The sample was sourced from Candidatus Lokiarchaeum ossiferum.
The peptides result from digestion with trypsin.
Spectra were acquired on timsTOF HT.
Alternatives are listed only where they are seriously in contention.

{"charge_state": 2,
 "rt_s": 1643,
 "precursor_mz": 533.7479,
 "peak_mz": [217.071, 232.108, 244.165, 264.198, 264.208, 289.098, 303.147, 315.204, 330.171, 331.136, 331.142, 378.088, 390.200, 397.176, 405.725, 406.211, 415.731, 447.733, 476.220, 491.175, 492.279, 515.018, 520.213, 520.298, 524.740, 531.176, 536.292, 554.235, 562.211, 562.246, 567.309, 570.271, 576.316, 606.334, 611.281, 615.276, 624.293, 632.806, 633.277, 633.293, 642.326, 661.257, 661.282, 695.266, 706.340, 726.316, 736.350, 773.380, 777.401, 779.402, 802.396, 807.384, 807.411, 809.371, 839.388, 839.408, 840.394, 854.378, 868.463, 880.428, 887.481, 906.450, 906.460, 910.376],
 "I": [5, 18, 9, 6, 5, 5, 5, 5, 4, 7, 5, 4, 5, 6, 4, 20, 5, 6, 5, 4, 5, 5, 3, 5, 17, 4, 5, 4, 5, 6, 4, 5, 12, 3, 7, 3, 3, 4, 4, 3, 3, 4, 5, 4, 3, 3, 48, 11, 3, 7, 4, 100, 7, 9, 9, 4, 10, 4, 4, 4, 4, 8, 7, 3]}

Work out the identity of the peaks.
y3: 406.211
y5: 576.316
y6: 736.350
y7: 807.384
y8: 906.450
b3: 331.142
b4: 491.175
b6: 661.282
a2: 232.108
a3: 303.147
precursor-H2O++: 524.740
int AC[Carbamidomethyl]G: 289.098

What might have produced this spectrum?
C[Carbamidomethyl]VAC[Carbamidomethyl]GIC[Carbamidomethyl]VK
Match probability: 0.99